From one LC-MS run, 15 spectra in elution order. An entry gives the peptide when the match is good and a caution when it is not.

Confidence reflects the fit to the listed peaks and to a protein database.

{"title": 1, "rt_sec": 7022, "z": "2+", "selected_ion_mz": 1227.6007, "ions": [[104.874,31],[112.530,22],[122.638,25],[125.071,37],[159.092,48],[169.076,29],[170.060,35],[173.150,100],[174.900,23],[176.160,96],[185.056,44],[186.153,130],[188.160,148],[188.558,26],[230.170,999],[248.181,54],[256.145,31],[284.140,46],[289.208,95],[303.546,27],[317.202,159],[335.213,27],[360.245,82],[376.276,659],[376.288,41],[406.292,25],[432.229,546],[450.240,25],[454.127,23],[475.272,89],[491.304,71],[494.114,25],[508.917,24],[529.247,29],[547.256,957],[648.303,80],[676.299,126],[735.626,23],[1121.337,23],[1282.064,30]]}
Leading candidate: [+229.1629]-SDDEPWNSNAQSSTTLDK[+229.1629] as its M+1 isotope - 75% or another sequence or form - 25%
Assigned peaks:
imm W: 159.092
intact tag: 230.170
PW-CO internal: 256.145
PW internal: 284.140
a1: 289.208
b1: 317.202
y1: 376.276
b2: 432.229
y2: 491.304
b3-H2O: 529.247
b3: 547.256
a4: 648.303
b4: 676.299

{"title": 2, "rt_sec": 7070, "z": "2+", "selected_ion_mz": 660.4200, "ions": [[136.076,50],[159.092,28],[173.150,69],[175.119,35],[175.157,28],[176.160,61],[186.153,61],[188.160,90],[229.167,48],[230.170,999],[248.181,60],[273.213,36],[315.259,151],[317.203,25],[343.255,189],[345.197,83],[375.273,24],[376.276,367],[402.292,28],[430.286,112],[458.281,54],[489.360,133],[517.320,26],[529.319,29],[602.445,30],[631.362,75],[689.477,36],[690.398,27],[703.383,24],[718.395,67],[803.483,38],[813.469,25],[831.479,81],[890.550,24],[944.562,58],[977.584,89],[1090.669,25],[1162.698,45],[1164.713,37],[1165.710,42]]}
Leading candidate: [+229.1629]-LSSNSLLK[+229.1629] - 99%
Formula: C53[13C]8H108N12[15N]2O17
Calculated mass: 1318.8226 Da
Bond coverage: 7 of 7
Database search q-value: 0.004
Protein match: Citrate synthase (EMIHUDRAFT_467883, R1FBN4)
Position in protein: 20-27
Specificity: one end was not made by the enzyme
Order taken from the database: none
Assigned peaks:
intact tag: 230.170
a1: 315.259
b1: 343.255
y1: 376.276
a2: 402.292
b2: 430.286
y2: 489.360
b3: 517.320
y3: 602.445
b4: 631.362
y4: 689.477
a5: 690.398
b5: 718.395
a6: 803.483
b6-H2O: 813.469
b6: 831.479
y6: 890.550
b7: 944.562
y7: 977.584

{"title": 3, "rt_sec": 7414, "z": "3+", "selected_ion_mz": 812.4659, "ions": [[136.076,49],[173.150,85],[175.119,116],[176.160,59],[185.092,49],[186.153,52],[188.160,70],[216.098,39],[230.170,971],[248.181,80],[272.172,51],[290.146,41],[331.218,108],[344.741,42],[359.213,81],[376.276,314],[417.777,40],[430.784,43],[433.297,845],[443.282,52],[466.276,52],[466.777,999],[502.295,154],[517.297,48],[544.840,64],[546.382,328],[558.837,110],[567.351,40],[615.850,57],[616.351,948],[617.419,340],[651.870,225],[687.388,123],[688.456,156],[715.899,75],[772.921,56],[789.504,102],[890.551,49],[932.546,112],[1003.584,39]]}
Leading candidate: [+229.1629]-EK[+229.1629]TDALDAAGNTTAAIGK[+229.1629] as its M+1 isotope - 99%
Formula: C96[13C]12H183N24[15N]3O35
Calculated mass: 2433.3684 Da
Bond coverage: 15 of 17
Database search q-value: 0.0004
Order taken from the database: K2-D4
Assigned peaks:
NT internal: 216.098
intact tag: 230.170
a1: 331.218
b1: 359.213
y1: 376.276
y2: 433.297
b4++: 466.777
b5++: 502.295
y3: 546.382
b6++: 558.837
b7++: 616.351
y4: 617.419
b8++: 651.870
b9++: 687.388
y5: 688.456
b10++: 715.899
b11++: 772.921
y6: 789.504
y7: 890.551
b4: 932.546
b5: 1003.584

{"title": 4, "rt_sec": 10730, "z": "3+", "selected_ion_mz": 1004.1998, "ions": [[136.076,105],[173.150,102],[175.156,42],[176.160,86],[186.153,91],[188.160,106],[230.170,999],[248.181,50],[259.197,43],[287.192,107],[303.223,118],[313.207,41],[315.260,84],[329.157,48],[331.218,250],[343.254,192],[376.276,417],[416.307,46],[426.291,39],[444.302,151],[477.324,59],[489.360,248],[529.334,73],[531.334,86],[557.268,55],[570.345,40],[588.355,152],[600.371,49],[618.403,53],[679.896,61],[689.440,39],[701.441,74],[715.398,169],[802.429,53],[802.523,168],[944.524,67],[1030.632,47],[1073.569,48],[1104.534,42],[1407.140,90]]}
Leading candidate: [+229.1629]-TLSGINEEYQATDRGDLDLAEIK[+229.1629] as its M+1 isotope - 99%
Formula: C124[13C]8H215N31[15N]2O46
Calculated mass: 3008.5708 Da
Bond coverage: 14 of 22
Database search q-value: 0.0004
Protein match: Actin depolymerizing factor ADF/cofilin (ADF, R1D9G4)
Position in protein: 110-132
Order taken from the database: N6-E7, Y9-D13, R14-D16, L17-D18
Assigned peaks:
imm Y: 136.076
intact tag: 230.170
a1: 303.223
DRG internal: 329.157
b1: 331.218
y1: 376.276
a2: 416.307
b2-H2O: 426.291
b2: 444.302
y2: 489.360
b3: 531.334
b4-H2O: 570.345
b4: 588.355
y3: 618.403
y10++: 679.896
y4: 689.440
b5: 701.441
y5: 802.523
b7: 944.524
y7: 1030.632
b8: 1073.569
b18++: 1104.534

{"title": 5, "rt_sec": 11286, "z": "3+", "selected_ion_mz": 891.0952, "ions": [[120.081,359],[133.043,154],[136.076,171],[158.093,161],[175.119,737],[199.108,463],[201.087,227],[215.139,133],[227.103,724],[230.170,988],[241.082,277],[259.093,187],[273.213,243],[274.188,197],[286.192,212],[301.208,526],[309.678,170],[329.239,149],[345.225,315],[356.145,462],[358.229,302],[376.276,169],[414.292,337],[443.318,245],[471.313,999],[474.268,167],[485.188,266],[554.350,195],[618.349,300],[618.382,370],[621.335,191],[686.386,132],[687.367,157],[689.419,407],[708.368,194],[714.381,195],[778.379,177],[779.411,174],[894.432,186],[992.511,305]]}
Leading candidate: [+229.1629]-AIGM[+15.9949]C[+57.0215]ITPEEEAEVDASFEAVR as its M+2 isotope - 99%
Formula: C110[13C]4H182N27[15N]O41S2
Calculated mass: 2668.2563 Da
Bond coverage: 14 of 21
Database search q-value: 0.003
Protein match: Uncharacterized protein (EMIHUDRAFT_447695, R1EIN3)
Position in protein: 279-300
Order taken from the database: I6-T7, P8-V14
Assigned peaks:
imm F: 120.081
imm C(cam): 133.043
y1-NH3: 158.093
y1: 175.119
TP internal: 199.108
EA internal: 201.087
IT internal: 215.139
PE internal: 227.103
intact tag: 230.170
EE-H2O internal: 241.082
EE internal: 259.093
a1: 273.213
y2: 274.188
b1: 301.208
y3: 345.225
PEE internal: 356.145
b2: 414.292
a3: 443.318
b3: 471.313
y4: 474.268
PEEE internal: 485.188
b4-CH4SO: 554.350
b4: 618.349
y5: 621.335
y6: 708.368
b5-CH4SO: 714.381
b5: 778.379
y7: 779.411
y8: 894.432
b7: 992.511

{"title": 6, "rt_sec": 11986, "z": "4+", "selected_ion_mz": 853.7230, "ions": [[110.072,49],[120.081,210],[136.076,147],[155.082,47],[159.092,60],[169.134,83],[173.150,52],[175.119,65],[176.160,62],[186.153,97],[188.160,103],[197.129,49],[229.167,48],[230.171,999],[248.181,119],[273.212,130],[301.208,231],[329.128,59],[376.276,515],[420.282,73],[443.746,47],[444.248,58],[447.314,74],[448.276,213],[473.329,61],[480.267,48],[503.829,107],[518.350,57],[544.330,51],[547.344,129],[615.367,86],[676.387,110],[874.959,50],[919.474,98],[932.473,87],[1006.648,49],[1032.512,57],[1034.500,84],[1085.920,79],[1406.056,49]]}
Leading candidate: [+229.1629]-AFVEQDDELK[+229.1629]DDAEVLEC[+57.0215]LK[+229.1629]K[+229.1629] as its M+1 isotope - 99%
Formula: C139[13C]16H252N30[15N]4O48S
Calculated mass: 3409.8462 Da
Bond coverage: 11 of 20
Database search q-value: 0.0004
Protein match: Uncharacterized protein (EHUX00137_LOCUS45233, A0A6T0GN10)
Position in protein: 210-230
Order taken from the database: Q5-D6, E8-D11, A13-E14, V15-E17, C18-K20
Assigned peaks:
imm F: 120.081
intact tag: 230.171
a1: 273.212
b1: 301.208
y1: 376.276
a2: 420.282
b2: 448.276
y4++: 503.829
b3: 547.344
b4: 676.387
b11++: 874.959
b6: 919.474
b12++: 932.473
y4: 1006.648
b14++: 1032.512
b7: 1034.500

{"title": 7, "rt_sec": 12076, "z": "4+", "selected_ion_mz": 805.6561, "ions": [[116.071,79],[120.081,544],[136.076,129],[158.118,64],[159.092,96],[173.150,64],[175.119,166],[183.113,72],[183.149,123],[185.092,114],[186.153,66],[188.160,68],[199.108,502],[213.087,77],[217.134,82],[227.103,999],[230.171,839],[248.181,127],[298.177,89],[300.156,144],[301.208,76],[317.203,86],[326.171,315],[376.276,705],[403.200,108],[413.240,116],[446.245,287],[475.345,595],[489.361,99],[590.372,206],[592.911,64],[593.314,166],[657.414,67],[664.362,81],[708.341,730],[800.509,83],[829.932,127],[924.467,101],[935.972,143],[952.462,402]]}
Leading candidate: [+229.1629]-TDFDPFPEVAPDERPGC[+57.0215]VC[+57.0215]PLDVK[+229.1629] as its M+1 isotope - 90%
Formula: C137[13C]8H222N32[15N]2O44S2
Calculated mass: 3217.5830 Da
Bond coverage: 10 of 23
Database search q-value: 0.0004
Order taken from the database: T1-D2, P5-F6, P7-A10, P11-D12, E13-C19, P20-L21
Assigned peaks:
imm F: 120.081
DP-CO internal: 185.092
PE-CO internal: 199.108
DP internal: 213.087
PE internal: 227.103
intact tag: 230.171
EVA internal: 300.156
PEV internal: 326.171
y1: 376.276
b2: 446.245
y2: 475.345
y3: 590.372
b3: 593.314
b4: 708.341
y5: 800.509
y12++: 829.932
a6: 924.467
y14++: 935.972
b6: 952.462

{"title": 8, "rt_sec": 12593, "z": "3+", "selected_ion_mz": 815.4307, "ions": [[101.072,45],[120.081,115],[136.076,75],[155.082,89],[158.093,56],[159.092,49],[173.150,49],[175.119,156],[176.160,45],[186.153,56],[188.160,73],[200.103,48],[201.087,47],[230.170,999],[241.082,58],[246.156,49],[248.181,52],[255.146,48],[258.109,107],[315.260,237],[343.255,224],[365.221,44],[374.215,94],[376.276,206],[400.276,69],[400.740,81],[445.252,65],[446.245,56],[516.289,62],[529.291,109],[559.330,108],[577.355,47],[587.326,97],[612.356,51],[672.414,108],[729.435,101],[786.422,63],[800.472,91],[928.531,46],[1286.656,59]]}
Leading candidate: [+229.1629]-SELLGAQEALSEAEGAAAAAGAAR as its M+1 isotope - 99%
Formula: C99[13C]4H172N29[15N]O38
Calculated mass: 2442.2553 Da
Bond coverage: 13 of 23
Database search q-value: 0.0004
Protein match: Uncharacterized protein (EHUX00137_LOCUS26794, A0A7S3WLS4)
Position in protein: 731-754
Order taken from the database: S1-E2, E8-E14, G15-A17, G21-A22
Assigned peaks:
imm Q: 101.072
y1-NH3: 158.093
y1: 175.119
GAA internal: 200.103
intact tag: 230.170
y2: 246.156
AEG internal: 258.109
y4: 374.215
y5: 445.252
b2: 446.245
y6: 516.289
b3: 559.330
y7: 587.326
b4: 672.414
b5: 729.435
y10: 786.422
b6: 800.472
b7: 928.531

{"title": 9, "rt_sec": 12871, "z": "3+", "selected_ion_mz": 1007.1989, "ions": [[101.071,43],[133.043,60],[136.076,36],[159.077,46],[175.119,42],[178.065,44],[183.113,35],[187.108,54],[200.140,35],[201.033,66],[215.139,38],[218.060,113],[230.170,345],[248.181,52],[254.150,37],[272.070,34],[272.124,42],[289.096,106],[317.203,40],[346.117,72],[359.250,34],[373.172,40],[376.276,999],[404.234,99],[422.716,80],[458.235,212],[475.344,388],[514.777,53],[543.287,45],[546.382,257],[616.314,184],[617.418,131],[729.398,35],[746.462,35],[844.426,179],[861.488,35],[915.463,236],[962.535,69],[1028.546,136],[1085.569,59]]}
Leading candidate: [+229.1629]-SSPDLDALGC[+57.0215]QVITGVDVTDEAAVK[+229.1629] as its M+1 isotope - 99%
Formula: C123[13C]8H218N30[15N]2O46S
Calculated mass: 3017.5633 Da
Bond coverage: 15 of 24
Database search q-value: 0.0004
Order taken from the database: P3-D4, C10-V18
Assigned peaks:
imm Q: 101.071
imm C(cam): 133.043
TG internal: 159.077
IT internal: 215.139
GC[+57.0215] internal: 218.060
intact tag: 230.170
GVD internal: 272.124
C[+57.0215]Q internal: 289.096
b1: 317.203
GC[+57.0215]Q internal: 346.117
y1-NH3: 359.250
TGVD internal: 373.172
y1: 376.276
b2: 404.234
y2: 475.344
y3: 546.382
b4: 616.314
y4: 617.418
b5: 729.398
y5: 746.462
b6: 844.426
y6: 861.488
b7: 915.463
y7: 962.535
b8: 1028.546
b9: 1085.569

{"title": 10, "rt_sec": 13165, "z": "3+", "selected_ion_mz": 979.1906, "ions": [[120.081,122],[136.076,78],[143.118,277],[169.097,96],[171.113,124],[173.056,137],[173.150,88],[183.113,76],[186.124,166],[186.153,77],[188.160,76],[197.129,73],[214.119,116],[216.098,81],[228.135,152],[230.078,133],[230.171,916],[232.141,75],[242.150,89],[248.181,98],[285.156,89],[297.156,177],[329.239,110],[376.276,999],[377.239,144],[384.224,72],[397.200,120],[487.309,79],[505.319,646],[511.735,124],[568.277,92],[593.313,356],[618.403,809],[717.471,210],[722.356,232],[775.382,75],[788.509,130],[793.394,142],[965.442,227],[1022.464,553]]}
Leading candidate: [+229.1629]-FTDEAGDGLAGLNVLGDGNTAVIEK[+229.1629] as its M+1 isotope - 90%
Formula: C122[13C]8H210N30[15N]2O44
Calculated mass: 2933.5388 Da
Bond coverage: 11 of 24
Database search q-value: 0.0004
Order taken from the database: T2-D3, G6-D7, L9-T20
Assigned peaks:
imm F: 120.081
GL-CO internal: 143.118
GL internal: 171.113
GD internal: 173.056
NV-CO internal: 186.124
NV internal: 214.119
NT internal: 216.098
LN internal: 228.135
GDG internal: 230.078
intact tag: 230.171
GLA internal: 242.150
GLN internal: 285.156
y1: 376.276
b1: 377.239
GLNV internal: 384.224
y2-H2O: 487.309
y2: 505.319
b3: 593.313
y3: 618.403
y4: 717.471
b4: 722.356
b5-H2O: 775.382
y5: 788.509
b5: 793.394
b7: 965.442
b8: 1022.464

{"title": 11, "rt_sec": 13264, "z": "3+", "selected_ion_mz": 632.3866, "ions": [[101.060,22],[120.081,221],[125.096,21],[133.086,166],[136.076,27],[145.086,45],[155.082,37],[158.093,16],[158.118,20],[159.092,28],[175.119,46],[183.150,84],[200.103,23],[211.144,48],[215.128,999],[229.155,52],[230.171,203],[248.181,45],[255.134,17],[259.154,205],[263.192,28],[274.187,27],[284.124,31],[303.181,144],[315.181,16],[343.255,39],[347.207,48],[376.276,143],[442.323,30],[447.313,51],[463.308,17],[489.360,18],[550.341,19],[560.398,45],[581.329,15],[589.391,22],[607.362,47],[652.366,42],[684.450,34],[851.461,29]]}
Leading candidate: [+229.1629]-FFGAAQLPLLGSSK[+229.1629] as its M+1 isotope - 80% or another sequence or form - 20%
Assigned peaks:
imm F: 120.081
intact tag: 230.171
y1: 376.276
y2: 463.308
y3: 550.341
b3: 581.329
y4: 607.362
b4: 652.366
b6: 851.461

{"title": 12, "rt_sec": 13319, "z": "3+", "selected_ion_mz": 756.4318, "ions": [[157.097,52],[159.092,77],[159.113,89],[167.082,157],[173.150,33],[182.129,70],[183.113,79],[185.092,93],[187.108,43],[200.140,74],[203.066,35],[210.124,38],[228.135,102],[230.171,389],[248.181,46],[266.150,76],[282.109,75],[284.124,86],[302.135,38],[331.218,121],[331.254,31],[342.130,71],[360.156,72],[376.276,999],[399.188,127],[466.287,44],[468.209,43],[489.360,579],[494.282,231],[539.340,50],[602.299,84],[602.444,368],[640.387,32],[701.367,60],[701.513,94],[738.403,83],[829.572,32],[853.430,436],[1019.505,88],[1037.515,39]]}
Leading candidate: [+229.1629]-TYPFDPSVDSVQVLLK[+229.1629] as its M+1 isotope - 99%
Formula: C100[13C]8H170N20[15N]2O30
Calculated mass: 2265.2662 Da
Bond coverage: 10 of 15
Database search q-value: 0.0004
Protein match: Uncharacterized protein (EMIHUDRAFT_99428, R1F9Q5)
Position in protein: 173-188
Order taken from the database: P3-F4, P6-S7, V8-V11
Assigned peaks:
PS-CO internal: 157.097
SV-CO internal: 159.113
PS-H2O internal: 167.082
PS internal: 185.092
SV internal: 187.108
VQ-CO internal: 200.140
DS internal: 203.066
VQ internal: 228.135
intact tag: 230.171
SVD-H2O internal: 284.124
SVD internal: 302.135
b1: 331.218
PFD internal: 360.156
y1: 376.276
DPSV internal: 399.188
a2: 466.287
y2: 489.360
b2: 494.282
y3: 602.444
y4: 701.513
b4: 738.403
y5: 829.572
b5: 853.430
b7-H2O: 1019.505
b7: 1037.515

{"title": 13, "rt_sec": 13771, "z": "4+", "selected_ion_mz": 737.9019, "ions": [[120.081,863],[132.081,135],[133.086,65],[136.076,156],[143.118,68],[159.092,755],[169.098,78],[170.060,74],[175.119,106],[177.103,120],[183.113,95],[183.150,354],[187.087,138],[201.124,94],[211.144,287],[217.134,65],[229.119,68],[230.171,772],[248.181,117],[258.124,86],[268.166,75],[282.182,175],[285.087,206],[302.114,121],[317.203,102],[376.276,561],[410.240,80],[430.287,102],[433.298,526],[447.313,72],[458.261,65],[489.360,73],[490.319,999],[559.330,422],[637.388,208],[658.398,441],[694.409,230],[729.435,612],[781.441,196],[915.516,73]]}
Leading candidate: [+229.1629]-SIEVAWDSSPLAAGIGGVEVSGFGGK[+229.1629] - 90%
Formula: C127[13C]8H212N30[15N]2O41
Calculated mass: 2947.5697 Da
Bond coverage: 12 of 25
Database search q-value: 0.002
Specificity: one end was not made by the enzyme
Order taken from the database: D7-V20
Assigned peaks:
imm F: 120.081
imm W: 159.092
PL-CO internal: 183.150
EV-CO internal: 201.124
PL internal: 211.144
EV internal: 229.119
intact tag: 230.171
AW internal: 258.124
PLA internal: 282.182
WD internal: 302.114
b1: 317.203
y1: 376.276
PLAAG internal: 410.240
b2: 430.287
y2: 433.298
y3: 490.319
b3: 559.330
y4: 637.388
b4: 658.398
y5: 694.409
b5: 729.435
y6: 781.441
b6: 915.516

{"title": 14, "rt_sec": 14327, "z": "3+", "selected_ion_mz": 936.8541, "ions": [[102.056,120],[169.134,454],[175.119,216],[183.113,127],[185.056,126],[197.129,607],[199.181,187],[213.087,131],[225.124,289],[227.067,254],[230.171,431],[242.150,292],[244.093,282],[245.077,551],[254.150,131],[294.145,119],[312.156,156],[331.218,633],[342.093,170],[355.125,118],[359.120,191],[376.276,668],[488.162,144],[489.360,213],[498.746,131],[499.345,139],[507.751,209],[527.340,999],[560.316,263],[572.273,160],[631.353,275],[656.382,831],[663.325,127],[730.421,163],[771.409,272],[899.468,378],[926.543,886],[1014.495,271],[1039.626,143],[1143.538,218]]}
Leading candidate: [+229.1629]-TPVEDQDELSALLQLPVVAGTLNR as its M+1 isotope - 99%
Formula: C120[13C]4H208N31[15N]O41
Calculated mass: 2806.5279 Da
Bond coverage: 13 of 23
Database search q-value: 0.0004
Order taken from the database: P2-V3, L9-Q14, P16-V17, G20-N23
Assigned peaks:
imm E: 102.056
PV-CO internal: 169.134
y1: 175.119
PV internal: 197.129
ED-H2O internal: 227.067
intact tag: 230.171
LQ internal: 242.150
DQ internal: 244.093
ED internal: 245.077
b1: 331.218
DQD internal: 359.120
EDQD internal: 488.162
a3: 499.345
b3: 527.340
y5: 560.316
y6: 631.353
b4: 656.382
y7: 730.421
b5: 771.409
b6: 899.468
y9: 926.543
b7: 1014.495
y10: 1039.626
b8: 1143.538

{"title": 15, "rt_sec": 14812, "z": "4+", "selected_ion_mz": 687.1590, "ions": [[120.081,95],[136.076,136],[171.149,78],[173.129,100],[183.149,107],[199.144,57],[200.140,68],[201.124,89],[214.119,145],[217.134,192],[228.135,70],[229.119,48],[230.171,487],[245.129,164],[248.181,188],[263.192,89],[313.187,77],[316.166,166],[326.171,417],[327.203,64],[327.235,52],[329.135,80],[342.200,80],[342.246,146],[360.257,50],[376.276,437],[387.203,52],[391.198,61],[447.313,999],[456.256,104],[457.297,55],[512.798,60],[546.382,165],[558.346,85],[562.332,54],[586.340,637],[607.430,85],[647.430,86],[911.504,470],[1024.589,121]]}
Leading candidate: [+229.1629]-LGGEPIDLVVVNLYPFAATVAK[+229.1629] as its M+1 isotope - 90%
Formula: C124[13C]8H212N26[15N]2O34
Calculated mass: 2743.5930 Da
Bond coverage: 8 of 21
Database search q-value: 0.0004
Protein match: Bifunctional phosphoribosylaminoimidazolecarboxamide formyltransferase (EMIHUDRAFT_424199, R1ELN4)
Position in protein: 90-111
Order taken from the database: L1-G3, P5-D7, V9-A18
Assigned peaks:
imm F: 120.081
imm Y: 136.076
VV-CO internal: 171.149
TV-CO internal: 173.129
VV internal: 199.144
NL-CO internal: 200.140
TV internal: 201.124
VN internal: 214.119
PF-CO internal: 217.134
NL internal: 228.135
ID internal: 229.119
intact tag: 230.171
PF internal: 245.129
VVN internal: 313.187
PFA internal: 316.166
PID internal: 326.171
VNL internal: 327.203
IDL internal: 342.200
y1: 376.276
PFAA internal: 387.203
NLY internal: 391.198
y2: 447.313
b3: 457.297
y3: 546.382
a4: 558.346
b4: 586.340
y4: 647.430
b7: 911.504
b8: 1024.589

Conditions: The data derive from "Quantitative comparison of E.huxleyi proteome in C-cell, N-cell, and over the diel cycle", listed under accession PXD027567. The sample material stems from Emiliania huxleyi. Cleaved with trypsin. Spectra from Q Exactive HF, fragmentation method HCD.